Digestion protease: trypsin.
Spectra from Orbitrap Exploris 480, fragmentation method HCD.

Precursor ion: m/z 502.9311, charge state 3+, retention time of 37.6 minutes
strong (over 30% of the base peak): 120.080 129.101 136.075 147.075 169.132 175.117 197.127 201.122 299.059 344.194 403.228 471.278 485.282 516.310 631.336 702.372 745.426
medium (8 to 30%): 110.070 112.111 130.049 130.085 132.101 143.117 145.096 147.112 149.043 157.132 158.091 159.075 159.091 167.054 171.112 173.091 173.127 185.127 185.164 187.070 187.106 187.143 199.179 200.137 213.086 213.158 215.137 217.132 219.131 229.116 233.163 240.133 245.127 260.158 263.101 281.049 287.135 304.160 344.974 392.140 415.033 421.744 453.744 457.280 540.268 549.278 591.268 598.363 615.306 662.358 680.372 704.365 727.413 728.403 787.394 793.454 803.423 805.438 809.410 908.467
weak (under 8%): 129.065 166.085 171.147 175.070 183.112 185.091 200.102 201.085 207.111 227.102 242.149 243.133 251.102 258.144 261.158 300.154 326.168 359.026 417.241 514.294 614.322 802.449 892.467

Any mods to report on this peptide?
No.

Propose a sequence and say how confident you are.
AKFDELTADLVER - 0.99

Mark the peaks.
120.080  immonium F
158.091  y1-17
175.117  y1
183.112  b2-17
200.137  b2
287.135  y2-17
300.154  int(ADL)
304.160  y2
392.140  int(FDE)
403.228  y3
516.310  y4
591.268  b5
631.336  y5
702.372  y6
704.365  b6
787.394  b7-18
803.423  y7

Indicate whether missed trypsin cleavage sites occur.
n = 1; after K2.

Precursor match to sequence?
m/z calculated: 502.9315. Resulting error: -0.7 ppm.

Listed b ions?
b2, b5 and b6.

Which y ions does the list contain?
y1, y2, y3, y4, y5, y6 and y7.